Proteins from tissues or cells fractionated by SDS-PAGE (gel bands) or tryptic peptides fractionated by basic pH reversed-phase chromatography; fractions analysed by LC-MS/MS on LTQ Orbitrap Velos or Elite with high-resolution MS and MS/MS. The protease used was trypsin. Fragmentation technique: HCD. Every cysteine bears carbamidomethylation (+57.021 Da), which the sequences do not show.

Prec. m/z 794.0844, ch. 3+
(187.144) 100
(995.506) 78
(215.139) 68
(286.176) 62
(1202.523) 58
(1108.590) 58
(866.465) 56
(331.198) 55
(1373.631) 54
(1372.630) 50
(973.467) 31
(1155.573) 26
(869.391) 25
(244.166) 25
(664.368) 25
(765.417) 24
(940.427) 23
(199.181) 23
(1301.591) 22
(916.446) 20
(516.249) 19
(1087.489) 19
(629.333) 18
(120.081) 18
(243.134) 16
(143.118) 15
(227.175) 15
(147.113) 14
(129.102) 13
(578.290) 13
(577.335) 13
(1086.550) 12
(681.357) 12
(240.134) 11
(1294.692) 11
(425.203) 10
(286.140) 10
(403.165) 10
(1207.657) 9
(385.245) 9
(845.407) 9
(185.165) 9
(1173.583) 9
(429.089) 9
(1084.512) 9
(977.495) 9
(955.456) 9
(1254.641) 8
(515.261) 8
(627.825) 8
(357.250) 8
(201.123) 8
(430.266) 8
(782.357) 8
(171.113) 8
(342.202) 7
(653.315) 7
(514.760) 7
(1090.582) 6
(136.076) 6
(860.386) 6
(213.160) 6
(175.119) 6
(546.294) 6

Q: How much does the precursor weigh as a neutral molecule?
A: (m/z − 1.00728) × 3 = 2379.231 Da.

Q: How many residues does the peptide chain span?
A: The peptide has 22 residues.

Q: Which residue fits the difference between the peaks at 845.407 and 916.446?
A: A difference of 71.039 is observed; it matches alanine (A), residue mass 71.037.

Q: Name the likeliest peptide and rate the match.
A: [Carbamyl]-LIDMLSEAGLSVIETTSFVSPK (prob. 99%)

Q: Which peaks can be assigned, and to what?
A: y1 147.113 | y2 244.166 | y3 331.198 | y4 430.266 | y5 577.335 | y6 664.368 | y7 765.417 | y8 866.465 | y9 995.506 | y10 1108.590 | y11 1207.657 | y12 1294.692 | b4 516.249 | b5 629.333 | b7 845.407 | b8 916.446 | b9 973.467 | b10 1086.550 | b11 1173.583 | y9-H2O 977.495 | y10-H2O 1090.582 | b9-H2O 955.456 | b11-H2O 1155.573 | b12-H2O 1254.641 | a1 129.102 | int. GL-CO 143.118 | int. GL 171.113 | int. VI-CO 185.165 | int. LS 201.123 | int. VI 213.160 | int. IE-CO 215.139 | int. IE 243.134 | int. VIE 342.202 | imm(F) 120.081

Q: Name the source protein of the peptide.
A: Hydroxymethylglutaryl-CoA lyase, mitochondrial (HMGCL, P35914), residues 59 to 80.

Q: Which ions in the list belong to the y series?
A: y1, y2, y3, y4, y5, y6, y7, y8, y9, y10, y11 and y12.

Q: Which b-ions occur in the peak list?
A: b4, b5, b7, b8, b9, b10 and b11.